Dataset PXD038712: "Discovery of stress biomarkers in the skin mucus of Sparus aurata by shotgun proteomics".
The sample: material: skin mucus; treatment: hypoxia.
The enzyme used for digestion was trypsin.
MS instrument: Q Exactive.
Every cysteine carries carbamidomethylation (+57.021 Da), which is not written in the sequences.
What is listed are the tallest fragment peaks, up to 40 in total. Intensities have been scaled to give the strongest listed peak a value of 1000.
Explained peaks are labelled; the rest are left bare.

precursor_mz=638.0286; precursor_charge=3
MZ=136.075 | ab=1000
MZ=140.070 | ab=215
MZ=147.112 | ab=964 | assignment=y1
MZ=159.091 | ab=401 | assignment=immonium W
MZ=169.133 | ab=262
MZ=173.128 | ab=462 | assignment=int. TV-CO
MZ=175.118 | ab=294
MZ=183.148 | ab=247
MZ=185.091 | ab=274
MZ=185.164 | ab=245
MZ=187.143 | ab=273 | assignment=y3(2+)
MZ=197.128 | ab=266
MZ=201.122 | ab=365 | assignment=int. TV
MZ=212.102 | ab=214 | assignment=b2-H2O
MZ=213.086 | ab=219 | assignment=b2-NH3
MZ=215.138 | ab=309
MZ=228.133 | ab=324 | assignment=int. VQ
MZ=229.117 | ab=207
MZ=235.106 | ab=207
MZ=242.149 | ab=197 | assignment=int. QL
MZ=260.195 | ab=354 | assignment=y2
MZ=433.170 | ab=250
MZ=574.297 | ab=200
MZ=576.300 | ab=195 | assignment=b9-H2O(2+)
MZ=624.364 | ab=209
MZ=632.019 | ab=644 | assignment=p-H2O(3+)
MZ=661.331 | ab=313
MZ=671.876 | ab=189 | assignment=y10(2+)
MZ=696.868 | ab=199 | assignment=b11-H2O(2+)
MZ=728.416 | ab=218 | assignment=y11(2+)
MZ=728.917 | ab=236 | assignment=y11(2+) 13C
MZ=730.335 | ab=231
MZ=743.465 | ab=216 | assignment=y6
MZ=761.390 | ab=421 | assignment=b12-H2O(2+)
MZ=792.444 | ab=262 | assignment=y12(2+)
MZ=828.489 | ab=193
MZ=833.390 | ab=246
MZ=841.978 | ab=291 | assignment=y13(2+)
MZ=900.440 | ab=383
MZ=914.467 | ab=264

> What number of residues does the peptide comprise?
Length: 15 residues.

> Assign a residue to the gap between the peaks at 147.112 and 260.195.
The gap amounts to 113.083; the matching residue is leucine or isoleucine (L/I) at residue mass 113.084.

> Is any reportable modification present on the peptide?
Negative.

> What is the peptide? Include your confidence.
QTVQLREWQLQELLK - 99%

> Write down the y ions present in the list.
y1, y2, y3, y6, y10, y11, y12 and y13.

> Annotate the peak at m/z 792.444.
What appears at m/z 792.444 is y12(2+), namely the last 12 residues (QLREWQLQELLK), charge 2+.